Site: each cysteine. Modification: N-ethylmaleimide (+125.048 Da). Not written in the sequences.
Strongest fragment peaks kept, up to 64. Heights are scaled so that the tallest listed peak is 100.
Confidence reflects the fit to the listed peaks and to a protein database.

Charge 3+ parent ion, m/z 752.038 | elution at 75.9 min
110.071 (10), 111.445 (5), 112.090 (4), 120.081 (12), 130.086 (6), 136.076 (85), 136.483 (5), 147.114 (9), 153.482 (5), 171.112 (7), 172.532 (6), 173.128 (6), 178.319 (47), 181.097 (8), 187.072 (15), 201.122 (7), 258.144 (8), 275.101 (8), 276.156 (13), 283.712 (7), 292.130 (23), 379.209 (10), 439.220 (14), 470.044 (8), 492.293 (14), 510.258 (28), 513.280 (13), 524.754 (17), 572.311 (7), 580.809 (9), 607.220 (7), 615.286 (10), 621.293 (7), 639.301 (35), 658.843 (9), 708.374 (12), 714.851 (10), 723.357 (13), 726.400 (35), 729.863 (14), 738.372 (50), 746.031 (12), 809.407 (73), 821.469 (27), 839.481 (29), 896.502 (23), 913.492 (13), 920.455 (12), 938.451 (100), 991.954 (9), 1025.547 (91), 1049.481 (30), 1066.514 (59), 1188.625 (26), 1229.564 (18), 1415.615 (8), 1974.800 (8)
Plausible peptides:
  LGHALFSIGEYQEAVEAYEK | almost certain
PTMs: none | Molecular formula: C103H152N24O33 | Explained intensity: 84% | Bond coverage: 16 of 19 | Measured neutral mass: 2253.092 Da | Residues the ladder does not order: L1-G2, H3-A4, F6-S7
What each peak is:
imm(H) 110.071
imm(F) 120.081
y1-17 130.086
imm(Y) 136.076
y1 147.114
b2 171.112
int SI-28 173.128
int GE 187.072
int SI 201.122
y2-18 258.144
y2 276.156
int YQ 292.130
b4 379.209
y3 439.220
b5 492.293
y4 510.258
b10^2 513.280
y9-18^2 524.754
y10^2 615.286
y5-18 621.293
y5 639.301
b12^2 658.843
b7-18 708.374
b13-17^2 714.851
b13^2 723.357
b7 726.400
y6 738.372
precursor-18^3 746.031
y7 809.407
b8-18 821.469
b8 839.481
b9 896.502
y8 938.451
b10 1025.547
y9-17 1049.481
y9 1066.514
b11 1188.625
y10 1229.564
y12 1415.615

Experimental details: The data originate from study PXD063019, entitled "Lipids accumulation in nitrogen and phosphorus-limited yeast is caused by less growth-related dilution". Organisms in this study: Yarrowia lipolytica and Rhodotorula toruloides. The sample: strain: IFO0880; material: cells; method: label-free data-dependent acquisition, Orbitrap Fusion Lumos. Proteins were digested with trypsin. Fragmentation was done with HCD.